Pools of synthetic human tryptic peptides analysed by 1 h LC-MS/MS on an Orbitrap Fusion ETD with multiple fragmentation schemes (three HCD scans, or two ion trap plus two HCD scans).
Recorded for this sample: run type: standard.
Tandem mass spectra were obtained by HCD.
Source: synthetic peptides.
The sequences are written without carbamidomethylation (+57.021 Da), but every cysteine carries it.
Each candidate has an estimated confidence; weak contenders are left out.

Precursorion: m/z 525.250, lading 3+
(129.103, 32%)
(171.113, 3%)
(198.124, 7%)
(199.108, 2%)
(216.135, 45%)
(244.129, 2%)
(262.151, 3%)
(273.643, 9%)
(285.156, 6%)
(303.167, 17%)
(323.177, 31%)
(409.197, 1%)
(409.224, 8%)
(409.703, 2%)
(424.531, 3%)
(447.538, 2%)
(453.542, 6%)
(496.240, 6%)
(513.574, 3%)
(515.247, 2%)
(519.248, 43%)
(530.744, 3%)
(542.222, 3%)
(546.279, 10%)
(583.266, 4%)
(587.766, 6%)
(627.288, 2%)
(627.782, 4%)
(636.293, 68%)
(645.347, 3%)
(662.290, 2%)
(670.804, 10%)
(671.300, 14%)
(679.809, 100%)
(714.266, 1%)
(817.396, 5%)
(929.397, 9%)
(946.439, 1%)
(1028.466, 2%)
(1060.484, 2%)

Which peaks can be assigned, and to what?
262.151 (y2 +SR); 409.224 (y3 +F); 546.279 (y4 +H); 273.643 (y4 2+); 645.347 (y5 +V); 323.177 (y5 2+); 817.396 (y7 +GD); 946.439 (y8 +E); 1060.484 (y9 +N); 530.744 (y9 2+); 587.766 (y10 2+ +N); 636.293 (y11 2+ +P); 424.531 (y11 3+); 679.809 (y12 2+ +S); 453.542 (y12 3+); 496.240 (y13 3+ +K); 216.135 (b2 +SK); 303.167 (b3 +S); 929.397 (b9); 1028.466 (b10 +V); 583.266 (b11 2+ +H); 627.288 (y11-H2O 2+); 627.782 (y11-NH3 2+); 670.804 (y12-H2O 2+); 671.300 (y12-NH3 2+); 198.124 (b2-H2O); 199.108 (b2-NH3); 285.156 (b3-H2O); 519.248 (prec-H2O 3+)

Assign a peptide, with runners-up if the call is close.
SKSPNNEGDVHFSR 0.99